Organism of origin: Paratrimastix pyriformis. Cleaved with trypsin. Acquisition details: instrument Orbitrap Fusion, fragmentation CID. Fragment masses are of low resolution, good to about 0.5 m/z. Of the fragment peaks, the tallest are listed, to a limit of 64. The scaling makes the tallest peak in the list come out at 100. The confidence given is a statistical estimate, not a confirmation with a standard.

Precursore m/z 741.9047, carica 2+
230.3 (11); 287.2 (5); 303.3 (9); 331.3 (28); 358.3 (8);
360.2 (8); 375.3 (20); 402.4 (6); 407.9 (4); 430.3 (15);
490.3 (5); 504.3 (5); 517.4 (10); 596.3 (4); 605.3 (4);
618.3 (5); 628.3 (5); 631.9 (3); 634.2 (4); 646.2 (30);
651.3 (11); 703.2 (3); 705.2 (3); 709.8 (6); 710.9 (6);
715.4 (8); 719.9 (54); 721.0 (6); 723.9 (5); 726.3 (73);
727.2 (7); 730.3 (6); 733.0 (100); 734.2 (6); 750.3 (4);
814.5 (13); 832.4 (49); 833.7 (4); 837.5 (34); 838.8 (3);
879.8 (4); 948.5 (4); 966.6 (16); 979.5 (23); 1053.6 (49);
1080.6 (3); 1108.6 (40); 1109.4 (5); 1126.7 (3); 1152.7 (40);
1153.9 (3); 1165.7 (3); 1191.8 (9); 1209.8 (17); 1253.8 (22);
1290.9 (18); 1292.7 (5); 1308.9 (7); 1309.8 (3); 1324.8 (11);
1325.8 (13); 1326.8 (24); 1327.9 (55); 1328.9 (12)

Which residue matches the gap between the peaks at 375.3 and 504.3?
A gap of 129.0 fits glutamate (E), residue mass 129.0.

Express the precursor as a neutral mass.
1481.795 Da [(m/z − 1.00728) × 2].

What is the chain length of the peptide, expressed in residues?
11 amino acid residues.

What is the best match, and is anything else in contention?
[+229.1629]-TVSESVFETVR, probability 0.99

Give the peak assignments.
* 375.3 = y3
* 504.3 = y4
* 651.3 = y5
* 837.5 = y7
* 966.6 = y8
* 1053.6 = y9
* 1152.7 = y10
* 331.3 = b1
* 430.3 = b2
* 517.4 = b3
* 646.2 = b4
* 832.4 = b6
* 979.5 = b7
* 1108.6 = b8
* 1209.8 = b9
* 1308.9 = b10
* 358.3 = y3-NH3
* 948.5 = y8-H2O
* 628.3 = b4-H2O
* 715.4 = b5-H2O
* 814.5 = b6-H2O
* 1191.8 = b9-H2O
* 1290.9 = b10-H2O
* 303.3 = a1
* 402.4 = a2
* 618.3 = a4
* 1080.6 = a8
* 733.0 = prec-H2O^2
* 1153.9 = y10 isotope
* 1309.8 = b10 isotope